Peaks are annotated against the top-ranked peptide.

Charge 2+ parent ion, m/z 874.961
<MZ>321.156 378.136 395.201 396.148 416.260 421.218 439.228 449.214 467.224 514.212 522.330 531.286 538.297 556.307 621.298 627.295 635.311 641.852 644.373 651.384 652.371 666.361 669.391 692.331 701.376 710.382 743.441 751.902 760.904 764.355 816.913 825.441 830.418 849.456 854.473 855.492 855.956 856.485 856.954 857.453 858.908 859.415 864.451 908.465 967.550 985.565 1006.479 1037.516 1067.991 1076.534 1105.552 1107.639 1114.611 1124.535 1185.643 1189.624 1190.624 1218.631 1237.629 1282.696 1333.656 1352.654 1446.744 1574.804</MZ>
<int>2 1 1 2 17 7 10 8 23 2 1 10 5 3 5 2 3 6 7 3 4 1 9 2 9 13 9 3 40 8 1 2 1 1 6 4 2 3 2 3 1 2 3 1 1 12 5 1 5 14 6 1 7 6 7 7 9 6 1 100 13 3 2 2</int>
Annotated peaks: 416.260: y3 +IQR, 531.286: y4 +D, 644.373: y5 +L, 743.441: y6 +V, 985.565: y8 +LE, 1114.611: y9 +E, 1185.643: y10 +A, 1282.696: y11 +P, 641.852: y11++, 710.382: y12++ +H, 760.904: y13++ +T, 467.224: b4, 635.311: b6 +PA, 764.355: b7 +E, 439.228: b8++ +L, 1006.479: b9 +E, 1105.552: b10 +V, 1218.631: b11 +L, 1333.656: b12 +D, 1446.744: b13 +I, 1574.804: b14 +Q, 854.473: y7-H2O, 967.550: y8-H2O, 701.376: y12-H2O++, 751.902: y13-H2O++, 816.913: y14-NH3++, 449.214: b4-H2O
Possible sequences:
* VETHPAELEVLDIQR (prob. 99%)
Calculated monoisotopic mass: 1747.9105 Da
Explained intensity: 73%
Bonds covered: 13 of 14
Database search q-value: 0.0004

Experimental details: Digestion protease: trypsin. Data were collected with CID fragmentation on LTQ Orbitrap Velos.